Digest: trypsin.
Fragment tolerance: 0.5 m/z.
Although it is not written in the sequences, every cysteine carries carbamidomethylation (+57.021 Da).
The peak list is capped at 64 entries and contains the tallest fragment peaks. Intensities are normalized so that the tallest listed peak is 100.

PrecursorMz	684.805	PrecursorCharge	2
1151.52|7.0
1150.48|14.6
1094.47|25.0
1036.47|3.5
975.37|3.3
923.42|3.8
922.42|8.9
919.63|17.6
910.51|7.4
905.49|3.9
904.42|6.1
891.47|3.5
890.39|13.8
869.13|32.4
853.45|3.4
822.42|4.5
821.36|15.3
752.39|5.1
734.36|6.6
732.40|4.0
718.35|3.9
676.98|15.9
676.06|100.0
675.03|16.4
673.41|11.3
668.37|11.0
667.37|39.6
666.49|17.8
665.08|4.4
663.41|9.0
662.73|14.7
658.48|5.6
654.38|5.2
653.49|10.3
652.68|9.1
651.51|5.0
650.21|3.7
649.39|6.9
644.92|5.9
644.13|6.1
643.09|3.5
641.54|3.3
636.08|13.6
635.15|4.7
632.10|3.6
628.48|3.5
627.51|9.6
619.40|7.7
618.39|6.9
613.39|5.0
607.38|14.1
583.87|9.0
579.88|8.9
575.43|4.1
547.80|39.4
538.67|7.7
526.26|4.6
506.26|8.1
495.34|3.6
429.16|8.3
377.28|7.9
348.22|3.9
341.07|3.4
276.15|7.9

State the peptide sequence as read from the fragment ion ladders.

Converting the precursor at m/z 684.805 (2+) to neutral mass gives 1367.595 Da.

y ladder as read from the C-terminus, with water plus a proton (19.018) as the base:
y2 276.15: +257.13 = perhaps A + W, or C(+57.02) + P, or E + K/Q, or R + T (order unknown)
y3 377.28: +101.13 = T
y4 506.26: +128.98 = E
y5 619.40: +113.14 = L/I
y6 734.36: +114.96 = D
y7 821.36: +87.00 = S
y8 922.42: +101.06 = T
y9 1036.47: +114.05 = N
y10 1150.48: +114.01 = N
The gap from the last y ion to the whole peptide (MH+) is 218.12, which corresponds to perhaps A + F, or A + M(+15.99), or M + S (order unknown)

Combined: [gap 218.12]NNTSDLET[gap 257.13]. These steps give only the mass of each gap. Any L could be I.

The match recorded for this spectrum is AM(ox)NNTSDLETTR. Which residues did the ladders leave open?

AM(ox) accounts for the 218.12 gap (calc. 218.073).
TR accounts for the 257.13 gap (calc. 257.149).
Its calculated mass is 1367.599 Da, and the precursor gives 1367.595.

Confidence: 99%
Fragment assignments: precursor-18^2+ at 676.06, y7 at 821.36, y10 at 1150.48, y8 at 922.42, b4-18 at 429.16, y4 at 506.26, y3 at 377.28, y2 at 276.15, y5 at 619.40, y10 isotope at 1151.52, y11^2+ at 649.39, y6 at 734.36, y8-18 at 904.42, b6 at 635.15, y7 isotope at 822.42, y8 isotope at 923.42, y9 at 1036.47, b9-17 at 975.37